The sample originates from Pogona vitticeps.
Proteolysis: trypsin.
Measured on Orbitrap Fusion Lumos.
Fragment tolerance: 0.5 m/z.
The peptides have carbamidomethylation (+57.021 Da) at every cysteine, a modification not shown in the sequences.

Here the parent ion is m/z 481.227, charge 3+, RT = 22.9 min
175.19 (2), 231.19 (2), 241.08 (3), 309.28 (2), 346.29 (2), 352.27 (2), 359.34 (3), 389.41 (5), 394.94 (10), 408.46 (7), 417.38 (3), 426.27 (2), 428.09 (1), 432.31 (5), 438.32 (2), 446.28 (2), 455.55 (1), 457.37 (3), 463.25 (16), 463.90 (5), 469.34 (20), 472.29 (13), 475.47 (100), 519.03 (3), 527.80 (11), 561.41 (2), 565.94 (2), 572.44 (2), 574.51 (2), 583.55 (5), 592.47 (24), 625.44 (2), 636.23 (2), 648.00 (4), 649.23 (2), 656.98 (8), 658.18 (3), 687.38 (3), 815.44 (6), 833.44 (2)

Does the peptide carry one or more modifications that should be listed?
No, none to report.

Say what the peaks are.
* 359.34 = y5^2
* 394.94 = y6^2
* 463.25 = y7^2
* 527.80 = y8^2
* 592.47 = y9^2
* 656.98 = y10^2
* 438.32 = y10^3
* 648.00 = y10-18^2
* 241.08 = b2-18
* 231.19 = a2
* 475.47 = prec-18^3

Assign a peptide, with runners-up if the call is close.
EEEEHAREKER
How sure: 0.99
Other contenders: n/a

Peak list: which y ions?
y5, y6, y7, y8, y9 and y10.

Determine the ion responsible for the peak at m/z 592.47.
m/z 592.47, ion y9^2, the last 9 residues (EEHAREKER), charge 2+.

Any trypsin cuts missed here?
Yes, 2; the enzyme did not cut after R7 and K9.